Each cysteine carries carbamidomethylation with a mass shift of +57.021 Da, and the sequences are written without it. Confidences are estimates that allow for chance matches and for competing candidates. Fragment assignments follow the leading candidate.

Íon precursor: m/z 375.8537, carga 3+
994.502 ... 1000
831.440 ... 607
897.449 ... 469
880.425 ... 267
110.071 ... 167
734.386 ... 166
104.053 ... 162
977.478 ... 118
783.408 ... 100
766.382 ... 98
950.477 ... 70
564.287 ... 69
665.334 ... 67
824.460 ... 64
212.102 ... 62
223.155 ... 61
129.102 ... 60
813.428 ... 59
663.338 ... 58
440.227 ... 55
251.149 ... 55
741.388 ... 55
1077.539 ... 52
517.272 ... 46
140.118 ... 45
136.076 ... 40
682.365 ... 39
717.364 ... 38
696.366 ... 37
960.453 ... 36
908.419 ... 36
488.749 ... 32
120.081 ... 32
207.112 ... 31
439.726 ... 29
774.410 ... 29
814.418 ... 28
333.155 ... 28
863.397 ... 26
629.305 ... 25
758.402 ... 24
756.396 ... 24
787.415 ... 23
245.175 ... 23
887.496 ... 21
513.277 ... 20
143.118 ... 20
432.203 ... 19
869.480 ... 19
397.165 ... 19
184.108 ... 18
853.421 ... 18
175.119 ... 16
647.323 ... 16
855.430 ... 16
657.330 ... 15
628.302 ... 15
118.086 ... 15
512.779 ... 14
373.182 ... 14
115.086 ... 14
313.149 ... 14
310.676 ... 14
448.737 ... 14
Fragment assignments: 682.365 y5 | 783.408 y6 +T | 897.449 y7 +N | 994.502 y8 +P | 564.287 y4-17 | 665.334 y5-17 | 766.382 y6-17 | 880.425 y7-17 | 440.227 y7-18^2+ | 977.478 y8-17 | 488.749 y8-18^2+ | 184.108 internal PN-28 | 212.102 internal PN | 313.149 internal PNT | 657.330 internal PNTTSR | 104.053 immonium M | 136.076 immonium Y
Interpretation: MPNTTSRRY
Posterior probability: 0.99
PTMs: none | Formula: C46H76N16O15S | Mass error: -0.4 ppm | Explained intensity: 53% | From protein: Trafficking kinesin-binding protein 1 (TRAK1, Q9UPV9) | Residues: 355-363 | Observed mass: 1124.539 Da

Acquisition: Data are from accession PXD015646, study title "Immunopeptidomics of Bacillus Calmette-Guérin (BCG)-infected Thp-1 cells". Sample conditions: organism: Homo sapiens infected with Mycobacterium bovis BCG; strain: THP-1; material: macrophage-like cells (PMA-differentiated); treatment: infection with BCG-GFP; extract: HLA class I-bound peptides (W6/32 immunoprecipitation); fraction: pooled odd HPLC fractions. Which protease was used? None; the peptides were measured undigested. Instrument of acquisition: Orbitrap Fusion Lumos.